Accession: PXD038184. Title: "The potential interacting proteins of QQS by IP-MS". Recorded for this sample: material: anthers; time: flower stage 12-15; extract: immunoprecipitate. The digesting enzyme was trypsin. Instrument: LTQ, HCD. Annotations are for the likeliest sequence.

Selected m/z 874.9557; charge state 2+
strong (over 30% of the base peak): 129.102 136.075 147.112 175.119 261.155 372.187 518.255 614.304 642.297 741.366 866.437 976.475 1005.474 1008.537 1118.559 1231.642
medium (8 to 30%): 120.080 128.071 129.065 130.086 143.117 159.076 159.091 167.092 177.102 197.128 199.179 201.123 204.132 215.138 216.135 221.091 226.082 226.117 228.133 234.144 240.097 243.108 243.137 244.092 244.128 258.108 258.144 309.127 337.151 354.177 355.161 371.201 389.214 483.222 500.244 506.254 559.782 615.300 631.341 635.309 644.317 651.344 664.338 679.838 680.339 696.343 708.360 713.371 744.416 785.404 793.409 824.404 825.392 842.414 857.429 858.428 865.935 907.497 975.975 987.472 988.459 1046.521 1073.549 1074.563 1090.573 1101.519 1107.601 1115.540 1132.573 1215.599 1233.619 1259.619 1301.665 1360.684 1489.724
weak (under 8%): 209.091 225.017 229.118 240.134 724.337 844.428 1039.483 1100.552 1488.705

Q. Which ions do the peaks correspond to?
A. 147.112 (y(1) +K), 261.155 (y(2) +N), 389.214 (y(3) +Q), 518.255 (y(4) +E), 631.341 (y(5) +I), 744.416 (y(6) +L), 1008.537 (y(8) +TY), 1107.601 (y(9) +V), 651.344 (y(10)++ +H(cam)), 708.360 (y(11)++ +N), 221.091 (b(2) +YG), 642.297 (b(5) +LNH(cam)), 741.366 (b(6) +V), 842.414 (b(7) +T), 1005.474 (b(8) +Y), 1118.559 (b(9) +L), 559.782 (b(9)++), 1231.642 (b(10) +I), 1360.684 (b(11) +E), 129.102 (y(1)-H2O), 130.086 (y(1)-NH3), 244.128 (y(2)-NH3), 371.201 (y(3)-H2O), 372.187 (y(3)-NH3), 500.244 (y(4)-H2O), 1090.573 (y(9)-NH3), 724.337 (b(6)-NH3), 824.404 (b(7)-H2O), 825.392 (b(7)-NH3), 987.472 (b(8)-H2O), 1100.552 (b(9)-H2O), 614.304 (a(5)), 713.371 (a(6)), 866.437 (prec-NH3++), 201.123 (internal VT), 228.133 (internal LN), 240.097 (internal EQ-H2O), 243.108 (internal QN), 258.108 (internal EQ), 309.127 (internal NH(cam)), 136.075 (imm Y)

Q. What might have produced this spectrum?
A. {"YGLNH(cam)VTYLIEQNK": "90%"}

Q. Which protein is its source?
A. Large ribosomal subunit protein eL8z (RPL7AA, P49692), residues 129 to 142 (not unique: other genes encoding it, 4).

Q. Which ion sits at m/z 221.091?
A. The peak at m/z 221.091 is the ion b(2), which here means the first 2 residues (YG), charge 1+.

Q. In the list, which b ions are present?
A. b2, b5, b6, b7, b8, b9, b10 and b11.